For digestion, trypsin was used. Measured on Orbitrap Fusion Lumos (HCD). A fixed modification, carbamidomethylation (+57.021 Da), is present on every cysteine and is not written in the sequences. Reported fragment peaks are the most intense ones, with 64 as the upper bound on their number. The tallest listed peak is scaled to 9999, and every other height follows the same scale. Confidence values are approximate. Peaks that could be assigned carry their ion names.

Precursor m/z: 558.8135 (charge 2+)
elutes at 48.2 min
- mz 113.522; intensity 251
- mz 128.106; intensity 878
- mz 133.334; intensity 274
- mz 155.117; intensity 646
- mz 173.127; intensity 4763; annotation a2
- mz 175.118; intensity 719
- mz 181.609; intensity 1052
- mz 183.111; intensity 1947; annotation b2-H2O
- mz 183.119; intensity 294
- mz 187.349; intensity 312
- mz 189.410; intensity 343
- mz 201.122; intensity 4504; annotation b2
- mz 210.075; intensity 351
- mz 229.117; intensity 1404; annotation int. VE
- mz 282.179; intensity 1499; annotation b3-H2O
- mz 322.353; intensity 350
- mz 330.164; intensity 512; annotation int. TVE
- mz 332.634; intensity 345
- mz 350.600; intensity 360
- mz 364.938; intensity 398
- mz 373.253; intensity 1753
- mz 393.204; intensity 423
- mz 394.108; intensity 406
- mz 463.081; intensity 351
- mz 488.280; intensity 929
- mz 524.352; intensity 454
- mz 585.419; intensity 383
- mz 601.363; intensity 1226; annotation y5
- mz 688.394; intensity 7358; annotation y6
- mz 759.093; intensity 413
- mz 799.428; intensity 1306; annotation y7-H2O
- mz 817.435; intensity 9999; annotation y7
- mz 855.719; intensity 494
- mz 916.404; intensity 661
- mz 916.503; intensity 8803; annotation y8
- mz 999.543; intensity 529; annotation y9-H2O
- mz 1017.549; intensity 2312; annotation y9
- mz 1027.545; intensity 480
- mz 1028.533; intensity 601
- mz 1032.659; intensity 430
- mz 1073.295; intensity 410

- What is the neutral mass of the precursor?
  It is 1115.612 Da, since (m/z − 1.00728) × 2 gives that value.

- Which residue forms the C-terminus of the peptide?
  Lysine, K.

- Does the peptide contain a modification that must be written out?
  No, nothing to report.

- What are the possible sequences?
  VTVESNQVLK
Confidence: 0.99
Other candidates: none close

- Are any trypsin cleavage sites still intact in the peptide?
  None present.

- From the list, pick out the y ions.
  y5, y6, y7, y8 and y9.

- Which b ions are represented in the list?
  b2.